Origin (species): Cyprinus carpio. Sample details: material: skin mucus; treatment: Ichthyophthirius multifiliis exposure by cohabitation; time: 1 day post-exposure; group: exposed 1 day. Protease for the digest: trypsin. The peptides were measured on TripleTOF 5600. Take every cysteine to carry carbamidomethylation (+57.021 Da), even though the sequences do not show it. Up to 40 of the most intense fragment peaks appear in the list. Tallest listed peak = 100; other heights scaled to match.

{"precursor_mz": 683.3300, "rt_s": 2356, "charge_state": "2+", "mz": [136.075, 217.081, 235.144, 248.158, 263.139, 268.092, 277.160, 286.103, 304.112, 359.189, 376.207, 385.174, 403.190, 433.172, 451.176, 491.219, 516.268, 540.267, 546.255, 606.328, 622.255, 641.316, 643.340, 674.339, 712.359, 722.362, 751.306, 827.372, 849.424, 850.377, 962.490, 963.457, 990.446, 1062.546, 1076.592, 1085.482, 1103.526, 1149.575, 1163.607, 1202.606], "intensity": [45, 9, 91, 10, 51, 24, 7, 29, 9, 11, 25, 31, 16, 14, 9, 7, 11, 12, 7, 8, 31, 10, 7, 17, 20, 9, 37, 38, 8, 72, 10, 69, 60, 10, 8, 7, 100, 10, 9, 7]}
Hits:
#1 YVLYDATYETK, 99%
Chemical formula: C64H92N12O21
Monoisotopic mass: 1364.6500 Da
Error: -3.3 ppm
Share of listed intensity explained: 49%
Cleavages seen: 8 of 10
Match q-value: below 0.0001
Observed mass: 1364.645 Da
Residues the ladder does not order: Y8-E9, T10-K11
Matched peaks: y(9)+ = 1103.526 | a(2)+ = 235.144 | y(8)+ = 990.446 | b(2)+ = 263.139 | immonium Y = 136.075 | y(7)+ = 827.372 | y(6)+ = 712.359 | precursor-H2O++ = 674.339 | y(4)+ = 540.267 | y(3)-H2O+ = 359.189 | y(5)+ = 641.316 | y(2)+ = 248.158 | y(10)+ = 1202.606